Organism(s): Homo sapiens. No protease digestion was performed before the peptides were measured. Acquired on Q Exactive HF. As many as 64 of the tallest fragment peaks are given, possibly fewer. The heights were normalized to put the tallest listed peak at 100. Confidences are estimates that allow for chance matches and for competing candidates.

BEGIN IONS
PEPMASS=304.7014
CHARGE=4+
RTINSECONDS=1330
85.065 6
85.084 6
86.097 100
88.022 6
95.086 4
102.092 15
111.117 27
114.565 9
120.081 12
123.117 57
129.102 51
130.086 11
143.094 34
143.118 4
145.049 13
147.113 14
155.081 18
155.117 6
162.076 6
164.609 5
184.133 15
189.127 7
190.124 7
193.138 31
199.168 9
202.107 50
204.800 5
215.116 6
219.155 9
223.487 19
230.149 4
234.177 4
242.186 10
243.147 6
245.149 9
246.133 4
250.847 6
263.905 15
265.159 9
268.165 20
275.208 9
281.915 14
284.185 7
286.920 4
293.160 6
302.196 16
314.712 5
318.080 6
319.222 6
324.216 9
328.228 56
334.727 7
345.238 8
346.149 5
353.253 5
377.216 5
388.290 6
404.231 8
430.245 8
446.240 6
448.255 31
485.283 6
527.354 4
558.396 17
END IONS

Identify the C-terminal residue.
K, that is, lysine.

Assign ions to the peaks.
- 147.11: y1 +K
- 275.21: y2 +K
- 388.29: y3 +I
- 558.40: y5 +GI
- 328.23: y6²⁺ +P
- 219.16: y6³⁺
- 230.15: b2 +KT
- 377.22: b3 +F
- 448.26: b4 +A
- 129.10: y1-H2O
- 130.09: y1-NH3
- 430.25: b4-H2O
- 268.17: internal LPG
- 86.10: L/I immonium
- 120.08: F immonium

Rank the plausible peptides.
KTFALPGIIKK [99%]